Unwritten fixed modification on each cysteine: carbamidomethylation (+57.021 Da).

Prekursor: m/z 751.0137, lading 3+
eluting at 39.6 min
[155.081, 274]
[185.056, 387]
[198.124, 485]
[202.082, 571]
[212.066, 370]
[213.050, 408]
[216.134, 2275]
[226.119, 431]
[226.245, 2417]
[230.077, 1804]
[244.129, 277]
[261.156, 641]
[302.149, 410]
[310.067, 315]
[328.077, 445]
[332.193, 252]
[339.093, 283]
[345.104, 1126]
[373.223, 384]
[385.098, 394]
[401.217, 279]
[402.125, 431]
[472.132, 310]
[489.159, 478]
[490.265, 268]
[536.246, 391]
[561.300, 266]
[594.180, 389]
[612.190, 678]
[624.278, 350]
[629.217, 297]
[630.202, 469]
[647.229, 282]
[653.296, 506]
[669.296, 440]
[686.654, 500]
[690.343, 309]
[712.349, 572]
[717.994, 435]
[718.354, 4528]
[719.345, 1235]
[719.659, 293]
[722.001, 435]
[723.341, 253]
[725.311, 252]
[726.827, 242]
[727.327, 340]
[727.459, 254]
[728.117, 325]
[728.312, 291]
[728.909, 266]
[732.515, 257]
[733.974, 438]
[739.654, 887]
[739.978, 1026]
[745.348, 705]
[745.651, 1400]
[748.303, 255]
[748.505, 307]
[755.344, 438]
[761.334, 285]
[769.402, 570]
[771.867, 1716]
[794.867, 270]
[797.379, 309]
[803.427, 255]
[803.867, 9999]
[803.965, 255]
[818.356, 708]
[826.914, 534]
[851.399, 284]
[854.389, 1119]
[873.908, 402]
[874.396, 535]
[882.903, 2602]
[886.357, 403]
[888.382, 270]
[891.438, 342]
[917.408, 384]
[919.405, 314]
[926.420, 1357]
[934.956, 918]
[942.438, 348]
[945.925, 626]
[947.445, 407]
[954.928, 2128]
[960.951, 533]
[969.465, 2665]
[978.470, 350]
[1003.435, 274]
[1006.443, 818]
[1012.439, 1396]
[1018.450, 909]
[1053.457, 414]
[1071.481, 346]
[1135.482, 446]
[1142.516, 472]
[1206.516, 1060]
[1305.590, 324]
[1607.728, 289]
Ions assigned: [(718.354, "precursor-H3PO4³⁺"), (969.465, "y18-H3PO4²⁺"), (216.134, "b2"), (934.956, "y17²⁺"), (1018.450, "y18²⁺"), (261.156, "y2"), (769.402, "y14²⁺"), (826.914, "y15²⁺"), (198.124, "b2-H2O"), (722.001, "y19³⁺"), (891.438, "y16²⁺"), (690.343, "y7"), (244.129, "y2-NH3"), (490.265, "y5"), (561.300, "y6"), (803.427, "y8"), (332.193, "y3")]
Sequence: SKS(+79.97)SEDIYSRSQLEASAANK (likely) / SKSS(+79.97)EDIYSRSQLEASAANK (unlikely) / S(+79.97)KSSEDIYSRSQLEASAANK (unlikely)
The doubt is over which residue is modified.

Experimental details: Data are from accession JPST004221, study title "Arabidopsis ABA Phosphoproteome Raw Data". Species: Arabidopsis thaliana. Recorded for this sample: strain: Col-0; genotype: wild type; material: root; treatment: abscisic acid (ABA); dose: 50 µM; time: 0 min; extract: phosphopeptide enrichment (HAMMOC). enzyme=trypsin. Fragmentation by HCD; spectra measured on Q Exactive.